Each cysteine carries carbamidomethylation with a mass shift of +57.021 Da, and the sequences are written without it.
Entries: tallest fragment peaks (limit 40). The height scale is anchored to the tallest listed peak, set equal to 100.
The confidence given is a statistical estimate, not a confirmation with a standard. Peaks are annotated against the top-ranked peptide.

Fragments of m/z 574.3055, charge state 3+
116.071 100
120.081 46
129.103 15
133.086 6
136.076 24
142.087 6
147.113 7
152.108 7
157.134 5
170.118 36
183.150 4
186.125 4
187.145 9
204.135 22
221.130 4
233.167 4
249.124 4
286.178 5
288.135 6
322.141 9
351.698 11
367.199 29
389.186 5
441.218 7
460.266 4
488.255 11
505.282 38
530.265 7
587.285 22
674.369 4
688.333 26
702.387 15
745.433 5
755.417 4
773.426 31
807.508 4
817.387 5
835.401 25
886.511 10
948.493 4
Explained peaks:
120.08 → imm F
129.10 → y1-H2O
136.08 → imm Y
147.11 → y1
186.13 → y2-H2O
204.14 → y2
221.13 → int. FT-CO
249.12 → int. FT
286.18 → int. K(+86.04)A
322.14 → int. TGY
351.70 → b5++
367.20 → y3
389.19 → b3
488.26 → b4
530.27 → y4
587.29 → y5
688.33 → y6
702.39 → b5
745.43 → a6
755.42 → b6-H2O
773.43 → b6
817.39 → y7-H2O
835.40 → y7
886.51 → b7
948.49 → y8
Top candidate: KMEVK(+86.04)AIFTGYYGK
Est. probability: 0.90
Modifications: hydroxyisobutyrylation on K5; Formula: C81H125N17O22S; Mass error: +2.4 ppm; Share of listed intensity explained: 59%; Backbone bonds with an ion: 11 of 13; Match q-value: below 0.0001; From protein: 2',3'-cyclic-nucleotide 3'-phosphodiesterase (Cnp, P16330); Position in protein: 386-399; Protein's organism: Mus musculus

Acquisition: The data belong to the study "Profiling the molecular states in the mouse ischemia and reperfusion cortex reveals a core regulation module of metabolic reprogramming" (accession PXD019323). Sample organism: Mus musculus. For digestion, trypsin was used. Fragmentation: HCD; instrument: Q Exactive Plus.